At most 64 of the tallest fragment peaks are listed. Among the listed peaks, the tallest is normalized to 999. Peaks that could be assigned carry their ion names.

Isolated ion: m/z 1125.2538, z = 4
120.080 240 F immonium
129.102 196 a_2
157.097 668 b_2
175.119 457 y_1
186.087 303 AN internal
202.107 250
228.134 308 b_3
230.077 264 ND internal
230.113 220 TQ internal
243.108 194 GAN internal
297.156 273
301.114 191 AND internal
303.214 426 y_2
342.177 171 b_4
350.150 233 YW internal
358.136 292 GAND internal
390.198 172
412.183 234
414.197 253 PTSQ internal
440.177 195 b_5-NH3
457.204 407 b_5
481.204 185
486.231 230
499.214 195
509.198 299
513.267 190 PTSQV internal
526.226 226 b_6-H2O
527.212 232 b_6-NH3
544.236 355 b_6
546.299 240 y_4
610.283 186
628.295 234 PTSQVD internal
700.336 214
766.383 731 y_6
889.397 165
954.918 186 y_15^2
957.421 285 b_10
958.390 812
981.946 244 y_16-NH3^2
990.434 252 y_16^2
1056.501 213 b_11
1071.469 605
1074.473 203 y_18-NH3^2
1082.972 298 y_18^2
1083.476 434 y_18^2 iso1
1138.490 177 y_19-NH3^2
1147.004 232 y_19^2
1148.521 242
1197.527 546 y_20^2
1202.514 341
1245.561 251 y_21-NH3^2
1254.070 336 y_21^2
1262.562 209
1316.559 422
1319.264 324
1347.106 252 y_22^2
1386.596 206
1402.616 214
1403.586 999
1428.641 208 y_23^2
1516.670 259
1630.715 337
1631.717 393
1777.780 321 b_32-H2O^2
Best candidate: VGANDSPTSQVDNDNKYWITQGQAM(+15.99)FNLSNM(+15.99)LC(+57.02)GYNEKR (prob. 0.99)
Chemical formula: C189H289N55O67S3 | Calculated mass: 4497.0060 Da | Matched intensity: 60% | Bonds covered: 19 of 38 | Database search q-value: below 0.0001 | From protein: Cell envelope biogenesis protein OmpA (CLI71_03595, A0A2A6EGI4) | Location: 95-133 | Taxon: Prevotella intermedia

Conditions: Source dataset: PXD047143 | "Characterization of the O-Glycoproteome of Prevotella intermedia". The sample originates from Prevotella intermedia ATCC 25611 = DSM 20706. The enzyme used for digestion was trypsin. Source instrument: Orbitrap Fusion Lumos.